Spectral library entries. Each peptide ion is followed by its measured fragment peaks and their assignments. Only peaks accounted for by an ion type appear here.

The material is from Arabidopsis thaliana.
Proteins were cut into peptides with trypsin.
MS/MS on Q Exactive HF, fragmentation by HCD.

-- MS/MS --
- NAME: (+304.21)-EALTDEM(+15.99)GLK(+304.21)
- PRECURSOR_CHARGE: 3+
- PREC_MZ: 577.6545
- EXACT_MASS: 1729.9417
 m/z (Th) INTENSITY     label
  102.055     0.550    imm(E)
  305.214     0.240   tag ion
  434.257     0.982       b1+
  451.320     0.943       y1+
  505.294     0.479       b2+
  618.378     1.000       b3+
  621.426     0.423       y3+
  719.428     0.199       b4+
  834.452     0.306       b5+
Posterior probability: 0.99

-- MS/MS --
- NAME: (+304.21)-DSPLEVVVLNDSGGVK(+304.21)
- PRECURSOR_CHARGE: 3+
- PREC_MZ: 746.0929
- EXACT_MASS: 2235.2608
 m/z (Th) INTENSITY     label
  102.055     0.151    imm(E)
  171.149     0.048 int(VV-CO)
  199.144     0.048   int(VV)
  230.077     0.041   int(ND)
  305.214     0.075   tag ion
  340.186     0.044  int(PLE)
  343.161     0.036  int(LND)
  420.241     0.105       b1+
  451.319     0.581       y1+
  489.262     0.036   b2-H2O+
  507.273     0.211       b2+
  550.388     0.102       y2+
  607.409     0.130       y3+
  647.403     0.091   y4-NH3+
  664.430     0.193       y4+
  717.409     0.304       b4+
  751.461     0.181       y5+
  818.455     0.040       a5+
  846.451     1.000       b5+
  866.488     0.086       y6+
  917.519     0.041       a6+
  945.518     0.431       b6+
  980.531     0.111       y7+
 1044.587     0.173       b7+
 1093.614     0.041       y8+
 1143.655     0.057       b8+
Posterior probability: 0.99

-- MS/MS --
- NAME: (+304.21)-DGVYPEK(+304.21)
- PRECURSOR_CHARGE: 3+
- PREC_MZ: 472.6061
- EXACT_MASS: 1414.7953
 m/z (Th) INTENSITY     label
  102.055     0.040    imm(E)
  136.076     1.000    imm(Y)
  199.108     0.132 int(PE-CO)
  227.103     0.045   int(PE)
  305.214     0.158   tag ion
  339.212     0.118      y3++
  392.246     0.023       a1+
  420.241     0.129       b1+
  449.267     0.019       a2+
  451.320     0.481       y1+
  477.263     0.479       b2+
  548.337     0.419       a3+
  562.354     0.056   y2-H2O+
  576.331     0.441       b3+
  580.363     0.282       y2+
  677.415     0.176       y3+
  711.399     0.051       a4+
  739.394     0.063       b4+
Posterior probability: 0.99

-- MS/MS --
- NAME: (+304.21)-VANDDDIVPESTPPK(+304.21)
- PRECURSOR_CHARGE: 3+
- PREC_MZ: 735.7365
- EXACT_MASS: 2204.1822
 m/z (Th) INTENSITY     label
  199.108     0.202   int(TP)
  227.103     0.252   int(PE)
  274.690     0.124      y2++
  296.124     0.133 int(PES-H2O)
  305.214     0.135   tag ion
  314.134     0.117  int(PES)
  323.217     0.318      y3++
  376.287     0.058       a1+
  404.283     0.338       b1+
  415.183     0.052 int(PEST)
  451.320     0.531       y1+
  475.321     0.142       b2+
  548.374     0.526       y2+
  589.365     0.067       b3+
  645.426     0.830       y3+
  704.392     0.073       b4+
  746.474     0.057       y4+
  819.418     0.066       b5+
  833.508     0.045       y5+
  934.444     1.000       b6+
 1019.533     0.071       a7+
 1047.529     0.323       b7+
 1059.602     0.081       y7+
 1146.596     0.240       b8+
Posterior probability: 0.99